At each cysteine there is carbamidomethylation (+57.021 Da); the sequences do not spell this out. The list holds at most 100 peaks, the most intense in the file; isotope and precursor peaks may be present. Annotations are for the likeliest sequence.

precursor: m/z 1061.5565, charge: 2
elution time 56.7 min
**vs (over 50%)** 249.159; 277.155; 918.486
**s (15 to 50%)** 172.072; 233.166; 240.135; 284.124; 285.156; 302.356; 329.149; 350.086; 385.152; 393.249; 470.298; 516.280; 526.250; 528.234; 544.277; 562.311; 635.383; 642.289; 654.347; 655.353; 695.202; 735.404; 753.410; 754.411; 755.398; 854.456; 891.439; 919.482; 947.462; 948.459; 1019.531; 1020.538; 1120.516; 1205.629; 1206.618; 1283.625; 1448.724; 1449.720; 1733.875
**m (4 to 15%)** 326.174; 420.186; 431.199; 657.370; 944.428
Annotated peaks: internal GN = 172.072, a2 = 249.159, b2 = 277.155, internal PAD = 284.124, internal IGN = 285.156, y3 = 393.249, internal LEKV = 470.298, internal PADLE = 526.250, b5-NH3 = 544.277, y5 = 635.383, internal PADLEK = 654.347, internal PADLEK isotope = 655.353, b6-NH3 = 657.370, y8 = 918.486, y8 isotope = 919.482, y9 = 1019.531, y9 isotope = 1020.538, y11 = 1205.629, y13 = 1448.724, y13 isotope = 1449.720
Ranking:
* LYIGNLNESVTPADLEKVF, fairly confident, 90%
PTMs: none
Chemical formula: C97H152N22O31
Bonds covered: 7 of 18
Species: Homo sapiens
Observed mass: 2121.098 Da
Specificity: one end was not made by the enzyme
Order not shown by the fragments: L1-Y2, I3-L6, N7-E8, S9-V10, P12-D14, L15-E16, K17-F19

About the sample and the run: The sample derives from Homo sapiens. Proteins were digested with trypsin.